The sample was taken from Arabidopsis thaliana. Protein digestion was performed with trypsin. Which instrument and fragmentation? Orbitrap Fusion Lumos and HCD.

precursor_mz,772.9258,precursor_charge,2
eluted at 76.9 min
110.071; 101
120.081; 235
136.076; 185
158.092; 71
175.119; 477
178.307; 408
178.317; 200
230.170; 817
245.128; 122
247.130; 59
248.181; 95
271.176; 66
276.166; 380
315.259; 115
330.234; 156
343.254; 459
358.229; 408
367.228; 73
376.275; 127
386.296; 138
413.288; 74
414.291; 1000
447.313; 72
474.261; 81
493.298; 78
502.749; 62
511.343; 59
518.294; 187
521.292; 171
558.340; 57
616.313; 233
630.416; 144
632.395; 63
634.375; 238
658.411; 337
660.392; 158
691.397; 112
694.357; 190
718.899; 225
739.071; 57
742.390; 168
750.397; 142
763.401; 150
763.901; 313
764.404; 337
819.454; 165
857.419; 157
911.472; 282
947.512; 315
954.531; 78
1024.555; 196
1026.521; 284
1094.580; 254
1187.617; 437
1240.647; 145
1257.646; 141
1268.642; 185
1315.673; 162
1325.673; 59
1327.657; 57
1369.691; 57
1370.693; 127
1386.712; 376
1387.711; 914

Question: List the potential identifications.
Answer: [+229.1629]-QYLGQQFYLR
Confidence in the match: secure, 99%
Could also be: none

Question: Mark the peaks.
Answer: 120.081 [imm(F)], 136.076 [imm(Y)], 158.092 [y1-NH3], 175.119 [y1], 230.170 [tag ion], 271.176 [y2-NH3], 330.234 [a1], 358.229 [b1], 493.298 [a2], 521.292 [b2], 634.375 [b3], 691.397 [b4], 764.404 [prec-NH3++], 819.454 [b5], 911.472 [y7], 947.512 [b6], 1024.555 [y8], 1094.580 [b7], 1187.617 [y9], 1257.646 [b8]

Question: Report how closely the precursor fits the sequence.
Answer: From the calculated m/z, 772.9248, an error of +1.3 ppm follows.

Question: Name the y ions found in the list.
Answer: y1, y7, y8 and y9.

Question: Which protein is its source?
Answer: (thale cress) hypothetical protein (AT9943_LOCUS16914, A0A7G2F1C9), residues 740 to 749; it is shared, with other genes numbering 11.

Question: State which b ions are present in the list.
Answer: b1, b2, b3, b4, b5, b6, b7 and b8.